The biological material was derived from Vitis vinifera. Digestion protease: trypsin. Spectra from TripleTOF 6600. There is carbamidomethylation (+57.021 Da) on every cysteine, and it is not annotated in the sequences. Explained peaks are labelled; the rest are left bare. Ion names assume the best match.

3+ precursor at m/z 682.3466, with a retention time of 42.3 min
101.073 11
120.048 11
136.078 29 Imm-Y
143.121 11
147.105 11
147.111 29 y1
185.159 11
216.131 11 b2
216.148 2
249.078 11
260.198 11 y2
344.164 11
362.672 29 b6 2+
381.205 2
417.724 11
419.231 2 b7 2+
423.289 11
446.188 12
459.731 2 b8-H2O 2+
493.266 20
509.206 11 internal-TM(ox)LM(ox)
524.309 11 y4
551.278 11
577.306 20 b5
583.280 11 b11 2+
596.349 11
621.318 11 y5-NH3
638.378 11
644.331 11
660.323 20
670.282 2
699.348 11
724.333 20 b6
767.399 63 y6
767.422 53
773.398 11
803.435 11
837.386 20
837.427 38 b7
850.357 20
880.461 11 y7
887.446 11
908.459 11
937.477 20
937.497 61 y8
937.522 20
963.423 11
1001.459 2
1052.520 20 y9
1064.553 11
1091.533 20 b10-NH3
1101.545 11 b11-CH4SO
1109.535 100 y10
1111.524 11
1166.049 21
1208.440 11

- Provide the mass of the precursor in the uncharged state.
  2044.018 Da, where the mass equals 3 times (m/z − 1.00728).

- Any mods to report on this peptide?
  Affirmative: oxidation on M4 and oxidation on M6.

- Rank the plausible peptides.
  #1 SKTM(ox)LM(ox)LVGDGLENTYIK 99%

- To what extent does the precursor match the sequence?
  Against the calculated m/z of 682.3480, the error is -2.0 ppm.

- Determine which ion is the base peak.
  For m/z 1109.535, the assignment is y10: the last 10 residues (GDGLENTYIK), charge 1+.

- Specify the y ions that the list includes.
  y1, y2, y4, y6, y7, y8, y9 and y10.